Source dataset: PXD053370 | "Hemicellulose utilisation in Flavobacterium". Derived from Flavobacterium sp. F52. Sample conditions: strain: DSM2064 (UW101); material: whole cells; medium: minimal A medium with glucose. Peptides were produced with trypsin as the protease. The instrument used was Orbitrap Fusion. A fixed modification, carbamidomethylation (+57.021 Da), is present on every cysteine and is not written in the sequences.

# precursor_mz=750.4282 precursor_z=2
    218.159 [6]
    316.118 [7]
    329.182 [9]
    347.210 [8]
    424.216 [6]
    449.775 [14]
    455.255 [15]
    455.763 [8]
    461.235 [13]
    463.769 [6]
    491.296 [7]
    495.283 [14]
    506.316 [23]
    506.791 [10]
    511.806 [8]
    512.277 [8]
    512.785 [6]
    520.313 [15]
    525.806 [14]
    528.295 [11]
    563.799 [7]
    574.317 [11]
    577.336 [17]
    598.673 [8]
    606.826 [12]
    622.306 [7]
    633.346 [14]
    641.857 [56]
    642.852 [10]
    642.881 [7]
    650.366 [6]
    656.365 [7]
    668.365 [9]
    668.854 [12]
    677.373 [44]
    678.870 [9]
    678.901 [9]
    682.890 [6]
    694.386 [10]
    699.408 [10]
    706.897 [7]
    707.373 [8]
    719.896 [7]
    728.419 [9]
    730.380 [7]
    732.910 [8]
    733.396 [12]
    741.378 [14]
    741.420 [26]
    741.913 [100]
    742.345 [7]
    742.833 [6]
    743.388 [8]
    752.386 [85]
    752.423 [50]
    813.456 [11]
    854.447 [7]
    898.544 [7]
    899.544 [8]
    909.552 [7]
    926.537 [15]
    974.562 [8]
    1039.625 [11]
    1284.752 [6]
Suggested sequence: RKLEATNLLNEAK, 99%
PTMs: none; Monoisotopic mass: 1498.8467 Da; Precursor error: -3.3 ppm; Explained intensity: 46%; Cleavages seen: 7 of 12; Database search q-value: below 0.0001; Source protein: 50S ribosomal protein L34 (BB050_02404, A0A1G5JH80); Location: 137-149
Annotation:
| m/z | ion |
|---|---|
| 329.182 | y3-H2O |
| 455.255 | b8-NH3++ |
| 461.235 | y4 |
| 463.769 | b8++ |
| 511.806 | b9-NH3++ |
| 520.313 | b9++ |
| 574.317 | y5 |
| 577.336 | b10++ |
| 633.346 | b11-NH3++ |
| 641.857 | b11++ |
| 668.365 | b12-H2O++ |
| 668.854 | b12-NH3++ |
| 677.373 | b12++ |
| 699.408 | b6 |
| 741.420 | parent-H2O++ |
| 741.913 | parent-NH3++ |
| 813.456 | b7 |
| 898.544 | a8 |
| 899.544 | a8 M+1 |
| 926.537 | b8 |
| 1039.625 | b9 |